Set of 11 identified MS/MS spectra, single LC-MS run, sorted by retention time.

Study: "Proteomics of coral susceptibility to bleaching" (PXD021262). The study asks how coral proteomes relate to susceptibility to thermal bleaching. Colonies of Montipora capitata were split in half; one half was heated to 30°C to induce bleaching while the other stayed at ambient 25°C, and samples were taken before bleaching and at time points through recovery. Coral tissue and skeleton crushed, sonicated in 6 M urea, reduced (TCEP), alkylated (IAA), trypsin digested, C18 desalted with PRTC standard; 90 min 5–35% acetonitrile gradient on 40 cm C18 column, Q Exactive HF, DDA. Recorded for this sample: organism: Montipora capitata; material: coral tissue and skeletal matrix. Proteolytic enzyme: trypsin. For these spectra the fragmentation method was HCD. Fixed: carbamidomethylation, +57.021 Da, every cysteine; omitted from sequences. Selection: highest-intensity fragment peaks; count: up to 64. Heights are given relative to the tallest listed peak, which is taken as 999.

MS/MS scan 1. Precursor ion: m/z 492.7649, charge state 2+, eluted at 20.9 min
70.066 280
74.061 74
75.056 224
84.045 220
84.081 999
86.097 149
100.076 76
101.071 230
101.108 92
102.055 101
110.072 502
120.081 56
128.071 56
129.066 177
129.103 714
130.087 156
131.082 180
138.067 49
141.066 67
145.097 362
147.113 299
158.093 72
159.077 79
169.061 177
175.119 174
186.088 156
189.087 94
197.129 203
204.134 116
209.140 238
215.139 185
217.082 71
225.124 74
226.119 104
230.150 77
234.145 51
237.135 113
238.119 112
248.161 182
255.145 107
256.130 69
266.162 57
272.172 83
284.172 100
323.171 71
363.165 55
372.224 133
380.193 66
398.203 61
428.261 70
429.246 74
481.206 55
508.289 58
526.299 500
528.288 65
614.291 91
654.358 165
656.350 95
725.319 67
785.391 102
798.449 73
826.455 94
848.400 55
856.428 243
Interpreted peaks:
84.081: Imm-K-17
70.066: Imm-P
856.428: y7
101.071: Imm-Q
84.045: Imm-E-18
175.119: y1
255.145: y2-17
785.391: y6
102.055: Imm-E
656.350: y5
101.108: a1
272.172: y2
158.093: y1-17
528.288: y4
Candidate: KAEQQQPR [0.90]
Calculated mass: 983.5148 Da | Share of listed intensity explained: 29% | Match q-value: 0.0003 | Order not shown by the fragments: none

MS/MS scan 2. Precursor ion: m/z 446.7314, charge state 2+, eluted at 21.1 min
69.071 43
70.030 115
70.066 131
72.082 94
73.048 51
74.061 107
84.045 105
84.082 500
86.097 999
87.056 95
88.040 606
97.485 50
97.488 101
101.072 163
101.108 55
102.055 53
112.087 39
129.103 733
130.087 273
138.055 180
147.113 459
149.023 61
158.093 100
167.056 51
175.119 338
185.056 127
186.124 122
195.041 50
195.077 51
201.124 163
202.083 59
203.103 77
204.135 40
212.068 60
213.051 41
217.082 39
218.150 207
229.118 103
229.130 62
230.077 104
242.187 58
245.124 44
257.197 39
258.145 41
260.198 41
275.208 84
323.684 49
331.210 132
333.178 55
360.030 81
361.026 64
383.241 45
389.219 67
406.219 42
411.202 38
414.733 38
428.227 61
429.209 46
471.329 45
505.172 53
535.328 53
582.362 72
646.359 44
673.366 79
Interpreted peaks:
86.097: Imm-L/I
129.103: y1-18
88.040: Imm-D
84.082: Imm-K-17
147.113: y1
130.087: y1-17
101.072: Imm-Q
84.045: Imm-Q-17
230.077: b2
87.056: a1
389.219: int(M[Oxidation]KL)
212.068: b2-18
202.083: a2
242.187: y2-18
101.108: Imm-K
535.328: y4
505.172: b4
323.684: y5-17^2
471.329: y4-64
646.359: y5-17
260.198: y2
213.051: b2-17
414.733: prec-64^2
Candidate: NDQM[Oxidation]KLK [0.99]
Calculated mass: 891.4484 Da | Share of listed intensity explained: 57% | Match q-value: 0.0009 | Order not shown by the fragments: N1-D2

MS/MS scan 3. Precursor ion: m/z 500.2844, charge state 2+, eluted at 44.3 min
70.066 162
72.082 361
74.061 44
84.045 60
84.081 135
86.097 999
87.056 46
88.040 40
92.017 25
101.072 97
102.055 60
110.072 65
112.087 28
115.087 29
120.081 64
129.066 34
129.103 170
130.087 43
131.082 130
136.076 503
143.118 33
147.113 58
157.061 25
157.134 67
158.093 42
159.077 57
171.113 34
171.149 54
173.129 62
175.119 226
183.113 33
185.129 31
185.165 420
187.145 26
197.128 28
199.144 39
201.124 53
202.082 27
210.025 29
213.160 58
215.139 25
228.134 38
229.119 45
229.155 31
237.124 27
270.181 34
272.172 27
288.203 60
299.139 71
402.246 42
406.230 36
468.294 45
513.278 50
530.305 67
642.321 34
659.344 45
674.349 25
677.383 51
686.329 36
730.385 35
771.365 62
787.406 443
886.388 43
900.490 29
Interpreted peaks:
86.097: Imm-L/I
787.406: y8
185.165: a2
72.082: Imm-V
175.119: y1
101.072: Imm-Q
530.305: y5
102.055: Imm-E
84.045: Imm-E-18
288.203: y2
213.160: b2
513.278: y5-17
659.344: y6
158.093: y1-17
402.246: y4
228.134: int(GGL)
730.385: y7
642.321: y6-17
270.181: b3
129.066: int(GA)
171.113: int(IG)
143.118: int(IG-28)
900.490: y9
112.087: Imm-R-17
Candidate: VIGAEQGGLR [0.99]
Calculated mass: 998.5509 Da | Share of listed intensity explained: 56% | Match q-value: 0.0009 | Order not shown by the fragments: none

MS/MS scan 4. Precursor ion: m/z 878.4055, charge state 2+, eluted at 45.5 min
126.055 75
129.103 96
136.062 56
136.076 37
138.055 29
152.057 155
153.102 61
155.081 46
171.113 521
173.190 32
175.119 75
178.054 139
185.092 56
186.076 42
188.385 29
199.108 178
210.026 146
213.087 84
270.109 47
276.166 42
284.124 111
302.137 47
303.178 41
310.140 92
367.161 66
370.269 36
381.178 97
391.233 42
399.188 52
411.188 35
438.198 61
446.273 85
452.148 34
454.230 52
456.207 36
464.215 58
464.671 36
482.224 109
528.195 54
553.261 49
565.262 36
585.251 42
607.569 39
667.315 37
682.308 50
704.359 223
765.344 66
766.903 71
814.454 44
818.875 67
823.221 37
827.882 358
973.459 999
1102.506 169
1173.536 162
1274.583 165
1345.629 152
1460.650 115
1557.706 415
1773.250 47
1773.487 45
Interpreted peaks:
973.459: y9
171.113: a2
1557.706: y15
827.882: y16^2
704.359: y6
199.108: b2
1102.506: y10
1274.583: y12
1173.536: y11
1345.629: y13
1460.650: y14
284.124: int(PDA)
482.224: b5
381.178: int(PPDA)
310.140: int(PPD)
446.273: y4
213.087: int(PD)
175.119: y1
818.875: y16-18^2
765.344: b8-18
464.215: b5-18
185.092: int(PD-28)
528.195: int(PGDEE)
399.188: int(TAEP)
454.230: a5
553.261: int(PPDATA)
302.137: int(TAE)
270.109: int(PGD)
155.081: int(PG)
585.251: int(PDATAE)
276.166: y2
456.207: int(PDATA)
565.262: b6-18
411.188: b4
Candidate: TPPDATAEPGDEEAVTR [0.99]
Calculated mass: 1754.7959 Da | Share of listed intensity explained: 76% | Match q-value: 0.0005 | Order not shown by the fragments: P9-D11, A14-V15

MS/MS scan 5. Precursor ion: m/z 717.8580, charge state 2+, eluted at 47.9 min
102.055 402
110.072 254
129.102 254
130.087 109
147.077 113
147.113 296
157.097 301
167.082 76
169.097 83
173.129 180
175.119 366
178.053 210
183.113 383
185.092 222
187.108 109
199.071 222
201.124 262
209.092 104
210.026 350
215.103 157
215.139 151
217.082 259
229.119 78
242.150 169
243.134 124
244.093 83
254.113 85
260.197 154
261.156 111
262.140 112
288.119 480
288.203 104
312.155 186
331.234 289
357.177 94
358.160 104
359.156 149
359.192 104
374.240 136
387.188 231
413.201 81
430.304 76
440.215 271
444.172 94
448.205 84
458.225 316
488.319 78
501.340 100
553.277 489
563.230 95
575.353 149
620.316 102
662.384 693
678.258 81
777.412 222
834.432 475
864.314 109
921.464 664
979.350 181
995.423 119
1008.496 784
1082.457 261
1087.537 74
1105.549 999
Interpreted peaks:
1105.549: y11
1008.496: y10
662.384: y6
921.464: y9
553.277: y11^2
834.432: y8
102.055: Imm-E
183.113: b2-18
175.119: y1
157.097: int(PS-28)
201.124: b2
217.082: int(SE)
185.092: int(PS)
777.412: y7
199.071: int(SE-18)
312.155: b3-18
173.129: a2
575.353: y5
288.203: y2
444.172: int(PSSGD)
488.319: y4
167.082: int(PS-18)
1087.537: y11-18
Candidate: LSEPSSGDSSTVIR [0.99]
Calculated mass: 1433.6998 Da | Share of listed intensity explained: 54% | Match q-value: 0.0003 | Order not shown by the fragments: L1-S2, T11-V12

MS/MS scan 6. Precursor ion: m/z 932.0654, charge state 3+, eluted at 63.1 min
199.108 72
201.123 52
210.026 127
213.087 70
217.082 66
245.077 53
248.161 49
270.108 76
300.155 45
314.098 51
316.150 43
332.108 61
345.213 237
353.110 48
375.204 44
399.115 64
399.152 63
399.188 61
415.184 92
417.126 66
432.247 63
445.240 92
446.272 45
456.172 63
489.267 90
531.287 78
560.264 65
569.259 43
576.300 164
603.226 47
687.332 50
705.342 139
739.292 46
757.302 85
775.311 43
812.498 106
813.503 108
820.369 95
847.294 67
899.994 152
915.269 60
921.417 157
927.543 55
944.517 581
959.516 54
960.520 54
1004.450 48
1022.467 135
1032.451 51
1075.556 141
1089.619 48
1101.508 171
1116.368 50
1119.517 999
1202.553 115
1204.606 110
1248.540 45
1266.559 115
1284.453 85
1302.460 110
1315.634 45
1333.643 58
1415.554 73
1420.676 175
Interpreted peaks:
1119.517: y11
345.213: y3
1101.508: y11-18
921.417: y9
705.342: y7
1022.467: y10
1266.559: y12
1202.553: y12-64
1302.460: b13
820.369: y8
415.184: int(DGEL)
1284.453: b13-18
270.108: int(DGP)
1415.554: b14
199.108: int(PT)
213.087: int(PD)
847.294: b8
417.126: int(DGDE)
217.082: int(TD)
560.264: y11^2
432.247: y4
399.152: int(EDGP)
245.077: int(DE)
201.123: b2
687.332: y7-18
248.161: y2
1004.450: y10-18
603.226: b6
300.155: int(GEL)
1315.634: y13-64
1248.540: y12-18
316.150: b3
Candidate: SIDDGDEDGPDGELLM[Oxidation]PTTDGSESPTK [0.99]
Calculated mass: 2793.1658 Da | Share of listed intensity explained: 55% | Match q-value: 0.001 | Order not shown by the fragments: S1-I2, D4-D6, E7-D8, G9-E13, G21-E23, T26-K27

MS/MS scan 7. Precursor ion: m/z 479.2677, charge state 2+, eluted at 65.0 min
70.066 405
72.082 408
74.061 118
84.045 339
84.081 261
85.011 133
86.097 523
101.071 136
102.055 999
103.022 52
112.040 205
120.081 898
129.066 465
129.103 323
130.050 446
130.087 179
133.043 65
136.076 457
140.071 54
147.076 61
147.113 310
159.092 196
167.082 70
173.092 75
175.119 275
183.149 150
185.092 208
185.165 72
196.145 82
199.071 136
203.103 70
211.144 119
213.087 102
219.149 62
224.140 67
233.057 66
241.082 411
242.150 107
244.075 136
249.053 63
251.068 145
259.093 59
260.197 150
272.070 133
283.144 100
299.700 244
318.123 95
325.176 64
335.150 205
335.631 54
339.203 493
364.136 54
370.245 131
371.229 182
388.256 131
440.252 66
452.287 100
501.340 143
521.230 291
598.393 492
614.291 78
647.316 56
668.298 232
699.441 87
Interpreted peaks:
102.055: a1
86.097: Imm-L/I
339.203: int(PLQ)
598.393: y5
241.082: b2-18
70.066: Imm-P
84.045: Imm-E-18
129.103: y1-18
147.113: y1
84.081: Imm-K-17
299.700: y5^2
371.229: y3-17
130.087: y1-17
260.197: y2
501.340: y4
101.071: Imm-Q
388.256: y3
370.245: y3-18
74.061: Imm-T
452.287: int(PLQL)
699.441: y6
440.252: int(TPLQ)
259.093: b2
Candidate: EETPLQLK [0.99]
Calculated mass: 956.5179 Da | Share of listed intensity explained: 48% | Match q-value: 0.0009 | Order not shown by the fragments: none

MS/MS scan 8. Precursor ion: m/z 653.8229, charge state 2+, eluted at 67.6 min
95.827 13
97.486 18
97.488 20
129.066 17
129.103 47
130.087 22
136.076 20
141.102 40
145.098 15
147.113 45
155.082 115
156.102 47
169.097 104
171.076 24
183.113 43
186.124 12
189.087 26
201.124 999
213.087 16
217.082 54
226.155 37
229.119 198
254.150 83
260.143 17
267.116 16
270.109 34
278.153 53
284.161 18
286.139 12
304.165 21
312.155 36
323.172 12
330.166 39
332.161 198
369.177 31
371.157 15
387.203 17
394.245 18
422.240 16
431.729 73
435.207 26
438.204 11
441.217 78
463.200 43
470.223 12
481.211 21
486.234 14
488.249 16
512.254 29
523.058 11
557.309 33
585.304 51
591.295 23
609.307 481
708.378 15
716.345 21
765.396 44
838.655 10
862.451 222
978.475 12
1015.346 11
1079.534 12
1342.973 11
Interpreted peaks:
201.124: a2
609.307: y5
862.451: y8
229.119: b2
332.161: int(PAY)
155.082: int(PG)
169.097: int(PA)
254.150: int(PGV)
441.217: y3
431.729: y8^2
217.082: int(TD)
278.153: y2
585.304: int(PGVPAY)
129.103: y1-18
147.113: y1
765.396: y7
463.200: int(PAYM)
141.102: int(PA-28)
330.166: b3
312.155: b3-18
270.109: int(DPG)
369.177: int(DPGV)
512.254: y4
189.087: int(TD-28)
130.087: y1-17
136.076: Imm-Y
260.143: y2-18
422.240: int(PGVPA)
213.087: int(DP)
708.378: y6
371.157: int(TDPG)
Candidate: DITDPGVPAYMK [0.99]
Calculated mass: 1305.6275 Da | Share of listed intensity explained: 84% | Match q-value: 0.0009 | Order not shown by the fragments: D1-I2

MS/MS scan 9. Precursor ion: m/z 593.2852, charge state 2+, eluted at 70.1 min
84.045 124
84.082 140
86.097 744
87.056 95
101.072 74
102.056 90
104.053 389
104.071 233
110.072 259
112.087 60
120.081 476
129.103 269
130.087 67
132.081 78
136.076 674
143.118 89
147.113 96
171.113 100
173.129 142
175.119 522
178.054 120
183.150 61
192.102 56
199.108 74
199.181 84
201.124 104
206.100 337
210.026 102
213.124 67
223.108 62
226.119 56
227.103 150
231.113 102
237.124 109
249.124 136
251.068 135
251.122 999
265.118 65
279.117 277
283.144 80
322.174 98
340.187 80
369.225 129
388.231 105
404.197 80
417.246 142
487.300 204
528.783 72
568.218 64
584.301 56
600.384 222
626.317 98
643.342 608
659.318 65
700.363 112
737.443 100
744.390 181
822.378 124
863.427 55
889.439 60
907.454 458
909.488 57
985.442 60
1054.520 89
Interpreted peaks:
251.122: a2
86.097: Imm-L/I
136.076: Imm-Y
643.342: y5
175.119: y1
120.081: Imm-F
907.454: y7
104.053: Imm-M
279.117: b2
744.390: y6
227.103: int(PE)
417.246: y3
84.045: Imm-E-18
237.124: int(YT-28)
171.113: int(TP-28)
322.174: y5^2
626.317: y5-17
102.056: Imm-E
1054.520: y8
340.187: int(PEI)
199.108: int(TP)
265.118: int(YT)
112.087: Imm-R-17
889.439: y7-18
Candidate: MFYTPEIER [0.99]
Calculated mass: 1184.5536 Da | Share of listed intensity explained: 59% | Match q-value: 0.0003 | Order not shown by the fragments: P5-E6, I7-E8

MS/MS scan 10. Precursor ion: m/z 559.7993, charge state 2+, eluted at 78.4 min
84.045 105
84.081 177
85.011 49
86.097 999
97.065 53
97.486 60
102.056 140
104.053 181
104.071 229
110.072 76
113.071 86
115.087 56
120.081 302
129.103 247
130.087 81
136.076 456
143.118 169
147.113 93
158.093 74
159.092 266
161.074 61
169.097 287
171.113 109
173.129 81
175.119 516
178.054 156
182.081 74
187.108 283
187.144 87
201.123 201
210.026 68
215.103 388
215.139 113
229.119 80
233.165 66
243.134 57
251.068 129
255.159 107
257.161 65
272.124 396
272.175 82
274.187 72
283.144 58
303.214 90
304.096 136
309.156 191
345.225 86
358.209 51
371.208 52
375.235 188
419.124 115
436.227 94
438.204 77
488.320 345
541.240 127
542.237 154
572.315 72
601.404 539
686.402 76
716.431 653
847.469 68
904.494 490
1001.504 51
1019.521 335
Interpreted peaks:
86.097: Imm-L/I
716.431: y6
601.404: y5
175.119: y1
904.494: y8
272.124: b3
215.103: b2
488.320: y4
1019.521: y9
187.108: a2
201.123: int(TV)
375.235: y3
104.053: Imm-M
304.096: int(DGM)
419.124: int(DGMD)
215.139: int(LT)
187.144: int(LT-28)
173.129: int(TV-28)
229.119: int(DI)
158.093: y1-17
274.187: y2
847.469: y7
257.161: y2-17
358.209: y3-17
1001.504: y9-18
Candidate: VDGMDILTVR [0.99]
Calculated mass: 1117.5801 Da | Share of listed intensity explained: 57% | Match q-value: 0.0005 | Order not shown by the fragments: none

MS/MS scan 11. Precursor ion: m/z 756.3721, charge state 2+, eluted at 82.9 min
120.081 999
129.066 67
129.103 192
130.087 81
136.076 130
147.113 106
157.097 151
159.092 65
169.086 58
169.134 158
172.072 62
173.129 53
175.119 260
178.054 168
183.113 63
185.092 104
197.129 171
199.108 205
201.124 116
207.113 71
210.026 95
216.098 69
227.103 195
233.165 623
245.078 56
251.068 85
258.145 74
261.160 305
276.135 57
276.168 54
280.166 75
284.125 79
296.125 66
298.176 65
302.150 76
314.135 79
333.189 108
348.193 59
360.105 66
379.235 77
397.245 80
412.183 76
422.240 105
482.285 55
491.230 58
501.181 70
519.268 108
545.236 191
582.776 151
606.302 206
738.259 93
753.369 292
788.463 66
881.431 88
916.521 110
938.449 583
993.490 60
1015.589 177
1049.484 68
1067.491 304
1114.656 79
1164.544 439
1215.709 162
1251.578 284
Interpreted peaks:
120.081: Imm-F
233.165: a2
938.449: y8
1164.544: y10
261.160: b2
1067.491: y9
753.369: y6
1251.578: y11
175.119: y1
606.302: y5
199.108: int(PE-28)
227.103: int(PE)
157.097: int(SP-28)
582.776: y10^2
201.124: int(LS)
333.189: y3
519.268: y4
185.092: int(SP)
881.431: y7
314.135: int(SPE)
284.125: int(PEG)
412.183: int(PEGQ)
280.166: int(LSP-18)
1049.484: y9-18
296.125: int(SPE-18)
298.176: int(LSP)
159.092: Imm-W
183.113: int(LS-18)
348.193: b3
276.135: int(QF)
276.168: y2
173.129: int(LS-28)
Candidate: FLSPEGQFSWGTR [0.99]
Calculated mass: 1510.7205 Da | Share of listed intensity explained: 67% | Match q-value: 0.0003 | Order not shown by the fragments: F1-L2